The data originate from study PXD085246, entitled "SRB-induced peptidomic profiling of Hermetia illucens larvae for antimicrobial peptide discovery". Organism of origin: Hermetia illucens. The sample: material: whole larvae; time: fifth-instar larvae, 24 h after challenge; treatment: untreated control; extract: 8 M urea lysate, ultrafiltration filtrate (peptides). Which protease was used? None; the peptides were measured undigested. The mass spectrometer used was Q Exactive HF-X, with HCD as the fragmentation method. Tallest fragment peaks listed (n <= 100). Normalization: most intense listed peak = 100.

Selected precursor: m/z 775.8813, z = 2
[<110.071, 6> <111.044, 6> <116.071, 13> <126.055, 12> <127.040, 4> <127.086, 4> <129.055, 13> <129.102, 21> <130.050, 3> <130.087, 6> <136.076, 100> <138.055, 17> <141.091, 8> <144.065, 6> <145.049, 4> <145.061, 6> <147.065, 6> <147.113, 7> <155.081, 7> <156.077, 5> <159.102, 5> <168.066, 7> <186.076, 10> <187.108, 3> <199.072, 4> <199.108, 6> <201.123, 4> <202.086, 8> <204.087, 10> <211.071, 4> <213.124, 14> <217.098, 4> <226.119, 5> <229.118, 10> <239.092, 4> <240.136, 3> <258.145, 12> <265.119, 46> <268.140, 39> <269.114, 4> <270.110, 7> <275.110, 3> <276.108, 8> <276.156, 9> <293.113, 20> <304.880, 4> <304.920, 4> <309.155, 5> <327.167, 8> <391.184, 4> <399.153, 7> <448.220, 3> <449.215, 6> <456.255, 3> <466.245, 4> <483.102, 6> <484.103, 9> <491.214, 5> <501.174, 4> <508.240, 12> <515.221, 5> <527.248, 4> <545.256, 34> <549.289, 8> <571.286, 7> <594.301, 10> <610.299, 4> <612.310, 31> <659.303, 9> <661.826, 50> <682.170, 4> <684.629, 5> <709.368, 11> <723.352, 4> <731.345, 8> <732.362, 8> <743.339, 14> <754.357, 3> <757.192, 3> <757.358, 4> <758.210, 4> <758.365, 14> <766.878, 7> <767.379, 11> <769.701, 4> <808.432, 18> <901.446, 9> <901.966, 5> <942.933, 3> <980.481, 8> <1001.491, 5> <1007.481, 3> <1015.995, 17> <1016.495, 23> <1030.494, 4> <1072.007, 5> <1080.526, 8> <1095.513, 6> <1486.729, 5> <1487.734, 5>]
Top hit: VEARDGDVVRGQYS
Match probability: 99%
Next best: -
Modified residues: none; Formula: C64H103N21O24; Intensity explained: 28%
Peak labels:
imm. Y 136.076
a2 201.123
b2 229.118
y2 269.114
b4 456.255
b10++ 549.289
b5 571.286
y5 610.299
y12++ 661.826
y6 709.368
b13++ 723.352
b7 743.339
parent-H2O++ 766.878
parent-NH3++ 767.379
y7 808.432
y9 980.481
b10-NH3 1080.526
y10 1095.513
Likely also present: YEGGDGTVREEKGSVVNPGDEK, charge 3, m/z 774.70; its peaks: y1 147.113, y2 276.156, b2 293.113, y3 391.184, y5 545.256, y6 659.303, y7 758.365, y10 1001.491